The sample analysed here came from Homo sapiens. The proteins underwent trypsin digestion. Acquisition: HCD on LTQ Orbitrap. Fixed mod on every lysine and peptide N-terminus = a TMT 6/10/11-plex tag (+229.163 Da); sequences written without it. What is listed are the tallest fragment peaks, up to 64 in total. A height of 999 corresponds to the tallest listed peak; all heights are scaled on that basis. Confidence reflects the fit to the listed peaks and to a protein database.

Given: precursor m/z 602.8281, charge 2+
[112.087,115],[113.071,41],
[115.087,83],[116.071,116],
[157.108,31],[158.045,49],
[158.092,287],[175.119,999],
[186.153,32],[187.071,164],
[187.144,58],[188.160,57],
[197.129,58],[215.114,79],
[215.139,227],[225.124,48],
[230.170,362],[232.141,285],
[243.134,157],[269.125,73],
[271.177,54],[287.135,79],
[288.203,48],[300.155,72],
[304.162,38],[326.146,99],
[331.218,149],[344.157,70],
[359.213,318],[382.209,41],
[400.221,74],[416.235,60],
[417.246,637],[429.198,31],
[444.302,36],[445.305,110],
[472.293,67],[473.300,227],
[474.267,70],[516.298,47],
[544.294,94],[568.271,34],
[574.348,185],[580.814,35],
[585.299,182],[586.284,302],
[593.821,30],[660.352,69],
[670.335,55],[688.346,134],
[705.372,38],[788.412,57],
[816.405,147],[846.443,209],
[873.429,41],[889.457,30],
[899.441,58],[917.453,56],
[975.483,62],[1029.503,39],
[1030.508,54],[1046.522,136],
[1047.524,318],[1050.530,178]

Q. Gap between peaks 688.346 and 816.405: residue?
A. Difference 128.059, in line with glutamine (Q) (residue mass 128.059).

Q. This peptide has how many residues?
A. Length: 9 residues.

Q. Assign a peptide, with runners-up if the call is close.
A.
1. EGQGSQTLR (0.99)

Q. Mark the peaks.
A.
m/z 112.09: immonium R-NH3
m/z 157.11: y1-H2O
m/z 158.09: y1-NH3
m/z 175.12: y1
m/z 230.17: intact tag
m/z 271.18: y2-NH3
m/z 288.20: y2
m/z 331.22: a1
m/z 359.21: b1
m/z 416.24: b2
m/z 516.30: a3
m/z 544.29: b3
m/z 593.82: p-H2O++
m/z 660.35: a5
m/z 670.34: b5-H2O
m/z 688.35: b5
m/z 788.41: a6
m/z 816.41: b6
m/z 846.44: y8
m/z 889.46: a7
m/z 899.44: b7-H2O
m/z 917.45: b7

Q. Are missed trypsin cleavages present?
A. No missed sites.

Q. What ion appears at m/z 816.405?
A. m/z 816.405 represents b6, namely the first 6 residues (EGQGSQ), charge 1+.

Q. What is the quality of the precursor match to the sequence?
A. Calculation gives m/z 602.8278, hence an error of +0.5 ppm.